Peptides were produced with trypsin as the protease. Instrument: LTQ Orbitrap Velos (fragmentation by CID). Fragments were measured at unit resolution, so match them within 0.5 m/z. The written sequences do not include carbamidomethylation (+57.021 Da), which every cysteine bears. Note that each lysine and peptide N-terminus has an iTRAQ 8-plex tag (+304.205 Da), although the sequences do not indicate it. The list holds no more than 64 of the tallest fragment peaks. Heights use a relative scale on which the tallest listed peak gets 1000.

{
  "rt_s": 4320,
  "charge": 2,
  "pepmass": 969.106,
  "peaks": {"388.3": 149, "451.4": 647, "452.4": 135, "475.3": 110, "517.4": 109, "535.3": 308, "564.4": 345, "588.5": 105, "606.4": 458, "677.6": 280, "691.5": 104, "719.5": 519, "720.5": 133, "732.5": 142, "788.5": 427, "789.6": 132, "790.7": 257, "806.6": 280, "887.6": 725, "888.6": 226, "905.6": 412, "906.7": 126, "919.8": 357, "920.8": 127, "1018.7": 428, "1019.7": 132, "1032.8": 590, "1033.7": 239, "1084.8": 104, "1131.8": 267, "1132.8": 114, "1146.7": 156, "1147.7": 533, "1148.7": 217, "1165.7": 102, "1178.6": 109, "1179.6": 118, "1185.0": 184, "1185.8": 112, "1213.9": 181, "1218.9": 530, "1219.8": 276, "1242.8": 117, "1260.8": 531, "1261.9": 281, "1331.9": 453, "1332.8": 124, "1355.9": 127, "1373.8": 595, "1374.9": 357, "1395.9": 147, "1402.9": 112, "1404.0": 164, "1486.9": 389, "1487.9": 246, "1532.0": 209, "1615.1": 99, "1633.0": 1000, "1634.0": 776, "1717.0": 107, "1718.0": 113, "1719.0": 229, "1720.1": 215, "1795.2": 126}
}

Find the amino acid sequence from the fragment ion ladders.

Precursor m/z 969.106 at 2+ works out to 1936.197 Da neutral mass.

Series: y; read from: C-terminus; start: water plus a proton (19.018):
y1 451.4: +432.4 = K(+304.21)
y2 564.4: +113.0 = L/I
y3 677.6: +113.2 = L/I
y4 790.7: +113.1 = L/I
y5 919.8: +129.1 = E
y6 1032.8: +113.0 = L/I
y7 1131.8: +99.0 = V
y8 1218.9: +87.1 = S
y9 1331.9: +113.0 = L/I
y10 1402.9: +71.0 = A
y11 1532.0: +129.1 = E
Whole peptide (MH+) minus the last y ion: 405.2 = T with the terminal +304.21

The b ions, taken from the N-terminus, build up from a proton (1.007):
b2 535.3: +534.3 = possibly D + D, or E + T, or M + V, after taking off the terminal +304.21 (order not shown)
b3 606.4: +71.1 = A
b4 719.5: +113.1 = L/I
b5 806.6: +87.1 = S
b6 905.6: +99.0 = V
b7 1018.7: +113.1 = L/I
b8 1147.7: +129.0 = E
b9 1260.8: +113.1 = L/I
b10 1373.8: +113.0 = L/I
b11 1486.9: +113.1 = L/I
What remains between the final b ion and the whole peptide (MH+, less water)? 432.3 = K(+304.21)

Match: TEALSVIELLLK, calculated mass 1936.207 Da. The mass differences alone cannot distinguish L from I.

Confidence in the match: very high, 99%
Marked peaks:
451.4,y1
564.4,y2
677.6,y3
790.7,y4
919.8,y5
1032.8,y6
1131.8,y7
1218.9,y8
1331.9,y9
1402.9,y10
1532.0,y11
535.3,b2
606.4,b3
719.5,b4
806.6,b5
905.6,b6
1018.7,b7
1147.7,b8
1260.8,b9
1373.8,b10
1486.9,b11
517.4,b2-H2O
588.5,b3-H2O
788.5,b5-H2O
887.6,b6-H2O
1242.8,b9-H2O
1355.9,b10-H2O
691.5,a4
452.4,y1 13C
720.5,b4 13C
789.6,b5-H2O 13C
888.6,b6-H2O 13C
906.7,b6 13C
920.8,y5 13C
1019.7,b7 13C
1033.7,y6 13C
1132.8,y7 13C
1148.7,b8 13C
1219.8,y8 13C
1261.9,b9 13C
1332.8,y9 13C
1374.9,b10 13C
1487.9,b11 13C